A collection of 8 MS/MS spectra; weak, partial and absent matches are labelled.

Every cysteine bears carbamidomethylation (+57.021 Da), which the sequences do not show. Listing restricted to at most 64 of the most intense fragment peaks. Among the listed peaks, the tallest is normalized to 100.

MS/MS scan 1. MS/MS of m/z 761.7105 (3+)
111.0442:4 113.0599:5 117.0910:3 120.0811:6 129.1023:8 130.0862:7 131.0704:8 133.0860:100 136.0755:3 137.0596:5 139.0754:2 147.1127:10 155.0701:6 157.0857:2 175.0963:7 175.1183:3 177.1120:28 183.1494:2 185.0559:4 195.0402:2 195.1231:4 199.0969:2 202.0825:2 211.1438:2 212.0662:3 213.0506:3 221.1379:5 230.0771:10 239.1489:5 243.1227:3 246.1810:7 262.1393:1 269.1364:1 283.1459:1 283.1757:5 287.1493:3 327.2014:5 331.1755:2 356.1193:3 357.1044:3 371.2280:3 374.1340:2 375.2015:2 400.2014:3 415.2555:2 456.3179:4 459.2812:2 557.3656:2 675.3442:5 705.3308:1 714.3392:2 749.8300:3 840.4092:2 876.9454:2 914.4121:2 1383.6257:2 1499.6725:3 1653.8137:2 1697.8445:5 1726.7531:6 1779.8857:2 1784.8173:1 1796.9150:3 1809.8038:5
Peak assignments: imm(F) (120.08); y1-H2O (129.10); y1-NH3 (130.09); y1 (147.11); a2 (202.08); b2-H2O (212.07); b2-NH3 (213.05); b2 (230.08); y2 (246.18); b4-H2O (356.12); b4-NH3 (357.10); b4 (374.13); y4 (456.32); y5 (557.37); y16 (1697.84); b17 (1726.75); y17-NH3 (1779.89); y17 (1796.92); b18-H2O (1809.80)
Call: DNSGLVAAAFASLQDIDTPIVK with a calcium ion in place of two protons (+37.947 Da) (unlocalised)
P(correct): 0.40

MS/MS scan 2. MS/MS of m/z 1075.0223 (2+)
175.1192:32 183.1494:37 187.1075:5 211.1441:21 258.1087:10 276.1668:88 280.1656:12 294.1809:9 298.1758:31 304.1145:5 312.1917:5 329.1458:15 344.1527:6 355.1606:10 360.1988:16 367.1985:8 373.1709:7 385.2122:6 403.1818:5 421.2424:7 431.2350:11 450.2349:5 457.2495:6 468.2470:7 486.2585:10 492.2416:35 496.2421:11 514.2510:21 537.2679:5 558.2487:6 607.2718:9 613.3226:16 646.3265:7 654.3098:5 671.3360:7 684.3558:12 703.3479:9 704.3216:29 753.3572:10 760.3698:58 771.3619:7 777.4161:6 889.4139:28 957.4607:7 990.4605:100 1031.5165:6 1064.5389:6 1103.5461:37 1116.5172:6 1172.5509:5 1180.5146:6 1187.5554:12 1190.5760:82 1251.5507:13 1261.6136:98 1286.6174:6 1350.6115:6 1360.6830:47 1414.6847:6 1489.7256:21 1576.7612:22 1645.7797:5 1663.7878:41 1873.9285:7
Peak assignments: y1 (175.12); internal PI-CO (183.15); internal PI (211.14); b3-H2O (258.11); internal PIS-H2O (280.17); internal TPI-H2O (294.18); internal PIS (298.18); internal SSE (304.11); internal TPI (312.19); b4-H2O (355.16); y4 (360.20); b4 (373.17); internal SSEV (403.18); y5 (431.24); b5-H2O (468.25); b5 (486.26); internal PISSE (514.25); internal PISSEV (613.32); y8 (646.33); y9 (703.35); y10 (760.37); y11 (889.41); y12 (990.46); y13 (1103.55); y14 (1190.58); y15 (1261.61); y16 (1360.68); y17 (1489.73); y18 (1576.76); y19-H2O (1645.78); y19 (1663.79); y21 (1873.93)
Call: SSTPISSEVASITEGGGSAAGGAR
P(correct): 0.99
Monoisotopic mass: 2148.0295 Da; Backbone bonds with an ion: 17 of 23; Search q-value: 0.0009; Order not fixed by the main ion series: S1-T3, G17-A19, G21-A23

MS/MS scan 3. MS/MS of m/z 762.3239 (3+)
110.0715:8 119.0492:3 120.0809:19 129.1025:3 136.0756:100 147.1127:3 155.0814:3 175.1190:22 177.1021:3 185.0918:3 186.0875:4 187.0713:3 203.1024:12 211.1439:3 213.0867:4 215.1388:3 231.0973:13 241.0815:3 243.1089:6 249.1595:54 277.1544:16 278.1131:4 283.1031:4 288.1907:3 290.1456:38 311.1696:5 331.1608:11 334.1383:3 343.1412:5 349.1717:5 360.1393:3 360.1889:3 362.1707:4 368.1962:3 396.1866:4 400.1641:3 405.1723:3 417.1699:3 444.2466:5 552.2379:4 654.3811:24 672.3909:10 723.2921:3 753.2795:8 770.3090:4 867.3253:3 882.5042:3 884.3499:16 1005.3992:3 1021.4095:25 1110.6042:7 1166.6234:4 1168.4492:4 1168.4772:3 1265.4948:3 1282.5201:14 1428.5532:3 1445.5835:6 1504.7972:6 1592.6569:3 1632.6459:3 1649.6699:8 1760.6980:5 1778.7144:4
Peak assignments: imm(H) (110.07); imm(F) (120.08); imm(Y) (136.08); y1 (175.12); internal EG (187.07); internal TE-CO (203.10); internal TE-H2O (213.09); internal LT (215.14); internal TE (231.10); a2 (249.16); b2 (277.15); internal YN (278.11); y2 (290.15); internal EGF (334.14); internal TEE (360.14); b3-H2O (360.19); y3 (405.17); y4 (552.24); y10²⁺ (723.29); y5-NH3 (753.28); y5 (770.31); y6-NH3 (867.33); y6 (884.35); y7 (1021.41); y8 (1168.48); y9-NH3 (1265.49); y9 (1282.52); y10-NH3 (1428.55); y10 (1445.58); y11 (1592.66); y12-NH3 (1632.65); y12 (1649.67); y13-H2O (1760.70); y13 (1778.71)
Call: YLTEEGFYNFHNW[+31.9898]FDDR
P(correct): 0.90
Monoisotopic mass: 2283.9498 Da; Backbone bonds with an ion: 14 of 16; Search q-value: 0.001; Order not fixed by the main ion series: Y1-L2, T3-E4

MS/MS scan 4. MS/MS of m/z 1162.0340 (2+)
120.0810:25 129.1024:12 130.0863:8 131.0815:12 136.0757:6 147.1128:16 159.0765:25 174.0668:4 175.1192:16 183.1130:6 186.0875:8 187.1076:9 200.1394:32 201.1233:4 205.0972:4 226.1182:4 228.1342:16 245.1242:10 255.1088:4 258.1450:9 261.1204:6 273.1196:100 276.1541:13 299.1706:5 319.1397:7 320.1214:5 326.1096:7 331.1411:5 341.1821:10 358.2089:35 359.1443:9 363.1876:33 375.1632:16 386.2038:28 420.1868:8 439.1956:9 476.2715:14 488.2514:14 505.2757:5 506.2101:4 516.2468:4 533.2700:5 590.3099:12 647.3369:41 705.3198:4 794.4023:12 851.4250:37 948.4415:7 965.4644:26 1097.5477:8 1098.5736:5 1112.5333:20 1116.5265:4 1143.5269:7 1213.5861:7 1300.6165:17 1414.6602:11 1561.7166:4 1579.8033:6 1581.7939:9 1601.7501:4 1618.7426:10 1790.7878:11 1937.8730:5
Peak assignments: imm(F) (120.08); y1-H2O (129.10); y1-NH3 (130.09); a2 (131.08); y1 (147.11); b2 (159.08); internal LS-H2O (183.11); internal AN (186.09); internal NI-CO (200.14); internal LS (201.12); internal FG (205.10); internal NI (228.13); a3 (245.12); b3-H2O (255.11); y2-H2O (258.15); b3 (273.12); y2 (276.15); internal ANI (299.17); internal GFN (319.14); internal FGN[+0.9840] (320.12); a4 (358.21); y3 (363.19); b4 (386.20); internal TFNG (420.19); y4 (476.27); a5 (505.28); b5-NH3 (516.25); b5 (533.27); y5 (590.31); y6 (647.34); b7 (705.32); y7 (794.40); y8 (851.43); y9-NH3 (948.44); y9 (965.46); y10 (1112.53); y11 (1213.59); y12 (1300.62); y13 (1414.66); y14 (1561.72); y15 (1618.74); y17 (1790.79); y18 (1937.87)
Call: SANIFGN[+0.9840]GFNSTFNGFGNLSEK
P(correct): 0.95
Monoisotopic mass: 2322.0553 Da; Backbone bonds with an ion: 19 of 21; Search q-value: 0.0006; Order not fixed by the main ion series: S1-A2, G6-N7

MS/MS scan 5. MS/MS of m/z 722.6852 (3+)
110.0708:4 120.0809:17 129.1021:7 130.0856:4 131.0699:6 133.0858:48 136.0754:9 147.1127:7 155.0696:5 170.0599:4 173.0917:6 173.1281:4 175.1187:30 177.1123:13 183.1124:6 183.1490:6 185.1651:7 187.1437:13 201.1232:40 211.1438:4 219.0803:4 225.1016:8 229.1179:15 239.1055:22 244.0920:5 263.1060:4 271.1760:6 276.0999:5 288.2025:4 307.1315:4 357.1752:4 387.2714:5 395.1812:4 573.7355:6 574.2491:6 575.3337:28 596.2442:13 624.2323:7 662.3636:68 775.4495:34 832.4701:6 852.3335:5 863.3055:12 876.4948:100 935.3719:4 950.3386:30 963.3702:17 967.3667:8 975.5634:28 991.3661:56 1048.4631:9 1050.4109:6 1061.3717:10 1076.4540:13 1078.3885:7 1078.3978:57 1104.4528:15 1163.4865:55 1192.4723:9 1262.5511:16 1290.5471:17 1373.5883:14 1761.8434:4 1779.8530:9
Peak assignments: y1 (175.12); a2 (201.12); b2 (229.12); internal DQ (244.09); y2-NH3 (271.18); internal SGM (276.10); y2 (288.20); internal IDQ (357.18); y3 (387.27); y5 (575.33); y6 (662.36); y7 (775.45); y8 (876.49); b8 (950.34); y9 (975.56); b9-NH3 (1061.37); b9 (1078.40); a11 (1262.55); b11 (1290.55); b12-H2O (1373.59)
Call: DLNPEDIDQLVTLSGMVIR with a calcium ion in place of two protons (+37.947 Da) (unlocalised)
P(correct): 0.90

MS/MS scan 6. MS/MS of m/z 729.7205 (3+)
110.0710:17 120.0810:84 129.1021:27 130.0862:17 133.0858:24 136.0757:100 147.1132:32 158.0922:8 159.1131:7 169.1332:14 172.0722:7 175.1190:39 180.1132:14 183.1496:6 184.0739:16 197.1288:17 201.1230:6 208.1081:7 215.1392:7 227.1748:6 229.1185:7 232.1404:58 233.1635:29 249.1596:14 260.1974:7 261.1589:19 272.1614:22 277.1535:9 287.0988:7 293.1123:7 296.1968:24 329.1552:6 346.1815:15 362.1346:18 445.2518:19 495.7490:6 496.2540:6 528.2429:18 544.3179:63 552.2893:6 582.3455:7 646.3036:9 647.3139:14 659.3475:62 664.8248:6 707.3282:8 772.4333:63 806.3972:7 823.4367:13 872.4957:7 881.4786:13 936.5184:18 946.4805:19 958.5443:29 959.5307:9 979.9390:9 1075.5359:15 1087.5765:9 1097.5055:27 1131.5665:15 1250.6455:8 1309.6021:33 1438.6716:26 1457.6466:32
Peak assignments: imm(Y) (136.08); y1-NH3 (158.09); internal PV-CO (169.13); b2 (172.07); y1 (175.12); internal PV (197.13); internal ID-CO (201.12); internal ID (229.12); y2 (232.14); internal LY-CO (249.16); internal LY (277.15); b3 (287.10); internal YE (293.11); internal PVV (296.20); y3-NH3 (329.16); y3 (346.18); y4 (445.25); b5 (528.24); y5 (544.32); y6 (659.35); b7-NH3 (707.33); y7 (772.43); b8-NH3 (806.40); b8 (823.44); b9 (936.52); y9 (958.54); y10 (1087.58); y11 (1250.65)
Call: NGDQLPVVLYESVIDVVNGR with an M+1 precursor
P(correct): 0.99
Monoisotopic mass: 2185.1379 Da; Backbone bonds with an ion: 14 of 19; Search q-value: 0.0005; From protein: COP9 signalosome complex subunit 6 (LOC118262675, A0A2H1WXD9); Order not fixed by the main ion series: N1-G2, Q4-L5, P6-V8, S12-V13

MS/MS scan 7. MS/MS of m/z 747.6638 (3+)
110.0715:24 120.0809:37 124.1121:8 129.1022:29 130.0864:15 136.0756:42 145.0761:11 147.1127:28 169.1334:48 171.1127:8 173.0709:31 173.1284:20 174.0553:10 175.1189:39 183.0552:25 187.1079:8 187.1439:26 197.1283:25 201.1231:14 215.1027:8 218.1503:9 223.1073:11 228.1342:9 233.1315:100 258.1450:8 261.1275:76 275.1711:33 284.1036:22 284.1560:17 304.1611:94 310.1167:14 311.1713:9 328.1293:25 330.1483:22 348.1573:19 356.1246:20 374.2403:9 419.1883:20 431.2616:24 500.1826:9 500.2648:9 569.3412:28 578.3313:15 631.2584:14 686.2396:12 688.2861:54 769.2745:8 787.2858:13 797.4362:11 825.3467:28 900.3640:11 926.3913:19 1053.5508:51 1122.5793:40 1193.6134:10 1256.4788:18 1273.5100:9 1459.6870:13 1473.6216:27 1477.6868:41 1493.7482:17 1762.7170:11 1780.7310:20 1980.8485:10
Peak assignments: imm(H) (110.07); imm(Y) (136.08); internal LG (171.11); internal LS-CO (173.13); y1 (175.12); b2-CH4SO (197.13); internal LS (201.12); a2 (233.13); internal SLG (258.15); b2 (261.13); y2 (304.16); b3-H2O (330.15); b3 (348.16); y3 (419.19); y5 (631.26); y6 (688.29); y7 (825.35); y8 (926.39); y10-NH3 (1256.48); y10 (1273.51); y12 (1473.62); y15-H2O (1762.72); y15 (1780.73); y17 (1980.85)
Call: M[+15.9949]LSLGSYSLW[+31.9898]ETHGPDDER
P(correct): 0.85
Monoisotopic mass: 2239.9692 Da; Backbone bonds with an ion: 12 of 18; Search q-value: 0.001; Order not fixed by the main ion series: M1-L2, G5-Y7, S8-L9, W10-E11, P15-D16

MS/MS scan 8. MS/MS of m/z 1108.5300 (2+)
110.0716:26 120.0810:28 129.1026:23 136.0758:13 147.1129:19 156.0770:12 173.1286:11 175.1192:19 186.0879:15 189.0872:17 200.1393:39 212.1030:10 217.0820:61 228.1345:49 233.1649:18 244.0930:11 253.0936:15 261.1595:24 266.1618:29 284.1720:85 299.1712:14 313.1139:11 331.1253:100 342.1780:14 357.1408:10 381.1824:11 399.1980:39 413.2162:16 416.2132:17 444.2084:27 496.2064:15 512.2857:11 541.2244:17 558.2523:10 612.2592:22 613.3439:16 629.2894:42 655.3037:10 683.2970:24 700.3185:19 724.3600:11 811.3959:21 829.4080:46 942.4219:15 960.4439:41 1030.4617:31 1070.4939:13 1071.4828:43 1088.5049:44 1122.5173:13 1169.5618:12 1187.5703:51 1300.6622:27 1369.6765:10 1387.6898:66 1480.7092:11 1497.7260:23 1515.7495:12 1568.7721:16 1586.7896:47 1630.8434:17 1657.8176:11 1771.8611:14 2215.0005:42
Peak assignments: imm(H) (110.07); y1-H2O (129.10); y1 (147.11); internal NA (186.09); a2 (189.09); internal NL-CO (200.14); b2 (217.08); internal NL (228.13); internal EN (244.09); internal DH (253.09); y2-H2O (266.16); y2 (284.17); internal LNA (299.17); b3-H2O (313.11); b3 (331.13); internal NLN (342.18); y3-H2O (381.18); y3 (399.20); internal NLNA (413.22); a4 (416.21); b4 (444.21); y4 (512.29); b5-NH3 (541.22); b5 (558.25); b6-NH3 (612.26); b6 (629.29); b7-NH3 (683.30); b7 (700.32); y6-H2O (724.36); y7-H2O (811.40); y7 (829.41); y8 (960.44); y9-H2O (1070.49); y9-NH3 (1071.48); y9 (1088.50); y10-H2O (1169.56); y10 (1187.57); y11 (1300.66); y12-H2O (1369.68); y12 (1387.69); y13-H2O (1497.73); y13 (1515.75); y14-H2O (1568.77); y14 (1586.79); y15 (1657.82); y16 (1771.86)
Call: SENLNAAQSLVQMSETIDHK with an M+1 precursor
P(correct): 0.90
Monoisotopic mass: 2214.0587 Da; Backbone bonds with an ion: 16 of 19; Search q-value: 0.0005; Order not fixed by the main ion series: S1-E2, S14-T16

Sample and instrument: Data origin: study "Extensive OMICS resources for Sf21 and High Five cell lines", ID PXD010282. The study covers Spodoptera frugiperda and Trichoplusia ni. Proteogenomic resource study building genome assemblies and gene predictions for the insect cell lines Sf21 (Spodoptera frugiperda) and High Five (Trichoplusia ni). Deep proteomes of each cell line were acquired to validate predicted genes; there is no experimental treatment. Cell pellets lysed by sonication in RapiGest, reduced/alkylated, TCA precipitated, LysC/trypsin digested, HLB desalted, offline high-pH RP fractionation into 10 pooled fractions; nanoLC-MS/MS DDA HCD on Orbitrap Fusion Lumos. Digestion protease: trypsin. Fragment peaks have been charge-reduced to 1+ wherever their charge could be determined.